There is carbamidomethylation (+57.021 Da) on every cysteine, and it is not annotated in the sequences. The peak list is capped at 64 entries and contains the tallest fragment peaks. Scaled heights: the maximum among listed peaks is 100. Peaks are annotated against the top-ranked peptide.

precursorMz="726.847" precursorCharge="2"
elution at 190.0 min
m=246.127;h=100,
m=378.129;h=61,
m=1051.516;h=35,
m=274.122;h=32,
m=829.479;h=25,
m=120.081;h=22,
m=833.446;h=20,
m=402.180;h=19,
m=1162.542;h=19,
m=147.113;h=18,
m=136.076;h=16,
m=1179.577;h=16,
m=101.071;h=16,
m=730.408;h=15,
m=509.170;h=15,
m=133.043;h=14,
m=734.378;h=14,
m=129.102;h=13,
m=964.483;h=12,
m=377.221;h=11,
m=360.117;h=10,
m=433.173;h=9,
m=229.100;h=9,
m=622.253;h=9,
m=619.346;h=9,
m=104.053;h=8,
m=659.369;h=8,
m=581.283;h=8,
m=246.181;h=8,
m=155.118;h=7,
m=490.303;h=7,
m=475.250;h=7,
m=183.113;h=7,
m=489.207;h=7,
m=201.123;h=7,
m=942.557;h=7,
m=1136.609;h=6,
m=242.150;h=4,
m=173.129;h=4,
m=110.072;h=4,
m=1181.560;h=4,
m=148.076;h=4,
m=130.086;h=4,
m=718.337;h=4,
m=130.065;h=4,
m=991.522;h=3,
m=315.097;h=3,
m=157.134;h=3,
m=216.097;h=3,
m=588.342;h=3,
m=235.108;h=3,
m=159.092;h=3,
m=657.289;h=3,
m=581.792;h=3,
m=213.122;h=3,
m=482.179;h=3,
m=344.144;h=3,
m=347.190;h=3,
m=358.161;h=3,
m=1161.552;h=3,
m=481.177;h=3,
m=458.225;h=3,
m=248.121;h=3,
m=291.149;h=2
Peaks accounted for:
147.113,y_1
246.181,y_2
377.221,y_3
490.303,y_4
619.346,y_5
734.378,y_6
833.446,y_7
964.483,y_8
1051.516,y_9
1179.577,y_10
274.122,b_2
402.180,b_3
489.207,b_4
129.102,y_1-H2O
130.086,y_1-NH3
1161.552,y_10-H2O
1162.542,y_10-NH3
581.283,y_10-H2O^2+
133.043,a_1
246.127,a_2
718.337,parent-NH3^2+
216.097,QS internal
242.150,LQ internal
344.144,VDE internal
358.161,DEL internal
433.173,SMVD internal
101.071,imm Q
104.053,imm M
Putative peptide: CLQSMVDELMVK
Probability: 99%
Other possibilities: -
Formula: C60H105N15O20S3; Calculated mass: 1451.6822 Da; Bonds covered: 10 of 11; Protein: Sorting nexin-17 (SNX17, Q15036); Position in protein: 375-386; Taxon: Homo sapiens; Measured neutral mass: 1451.679 Da; Order not shown by the fragments: C1-L2

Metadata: Organism of origin: Homo sapiens. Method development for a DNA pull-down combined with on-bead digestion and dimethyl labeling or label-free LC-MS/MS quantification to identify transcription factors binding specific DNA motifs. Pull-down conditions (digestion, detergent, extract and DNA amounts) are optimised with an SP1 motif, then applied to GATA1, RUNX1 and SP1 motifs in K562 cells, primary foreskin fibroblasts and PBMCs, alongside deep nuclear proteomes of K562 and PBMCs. Sample conditions: material: peripheral blood mononuclear cell nuclear extract; treatment: none (nuclear proteome); extract: nuclear extract, FASP digest; method: label-free, SAX fractionation; fraction: SAX pH 5. The technique used to fragment the peptides was HCD.